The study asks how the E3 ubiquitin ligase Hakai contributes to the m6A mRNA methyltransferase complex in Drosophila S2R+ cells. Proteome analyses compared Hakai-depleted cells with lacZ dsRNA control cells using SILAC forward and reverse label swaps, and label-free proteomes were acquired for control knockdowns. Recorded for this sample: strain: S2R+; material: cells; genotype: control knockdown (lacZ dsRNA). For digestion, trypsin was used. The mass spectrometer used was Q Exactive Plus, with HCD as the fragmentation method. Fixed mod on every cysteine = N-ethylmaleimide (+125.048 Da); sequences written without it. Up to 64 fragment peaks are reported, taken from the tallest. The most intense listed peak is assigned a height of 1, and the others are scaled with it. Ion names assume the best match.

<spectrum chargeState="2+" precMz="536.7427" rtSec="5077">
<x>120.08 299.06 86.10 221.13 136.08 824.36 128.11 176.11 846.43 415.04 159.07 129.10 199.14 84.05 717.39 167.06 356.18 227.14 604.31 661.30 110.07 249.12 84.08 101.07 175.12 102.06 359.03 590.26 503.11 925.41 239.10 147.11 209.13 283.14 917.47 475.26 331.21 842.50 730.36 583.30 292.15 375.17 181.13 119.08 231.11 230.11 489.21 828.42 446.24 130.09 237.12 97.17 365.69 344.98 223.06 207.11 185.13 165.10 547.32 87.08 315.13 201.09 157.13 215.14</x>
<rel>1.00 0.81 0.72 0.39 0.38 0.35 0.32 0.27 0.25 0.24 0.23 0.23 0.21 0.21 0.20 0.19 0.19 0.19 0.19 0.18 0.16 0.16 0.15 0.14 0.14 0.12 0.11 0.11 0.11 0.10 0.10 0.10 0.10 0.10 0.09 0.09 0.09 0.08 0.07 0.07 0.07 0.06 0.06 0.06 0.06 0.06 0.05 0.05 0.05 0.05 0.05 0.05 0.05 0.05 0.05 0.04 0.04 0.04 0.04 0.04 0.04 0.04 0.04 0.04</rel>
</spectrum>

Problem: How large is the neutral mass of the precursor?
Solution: First m/z − 1.00728, then × 2: 1071.471 Da.

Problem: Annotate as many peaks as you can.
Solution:
- 147.11: y_1
- 375.17: y_2
- 489.21: y_3
- 590.26: y_4
- 661.30: y_5
- 824.36: y_6
- 925.41: y_7
- 249.12: b_2
- 129.10: y_1-H2O
- 130.09: y_1-NH3
- 231.11: b_2-H2O
- 221.13: a_2
- 84.08: immonium K-NH3
- 120.08: immonium F
- 136.08: immonium Y

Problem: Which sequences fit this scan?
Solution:
#1 FTYATNCK (confidence 99%)

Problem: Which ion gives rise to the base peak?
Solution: m/z 120.08 is due to immonium F, that is, the immonium ion of phenylalanine.

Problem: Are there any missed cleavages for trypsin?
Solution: No.

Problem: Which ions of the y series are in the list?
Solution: y1, y2, y3, y4, y5, y6 and y7.

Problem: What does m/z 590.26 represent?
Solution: mz=590.26; ion=y_4; description=the last 4 residues (TNCK), charge 1+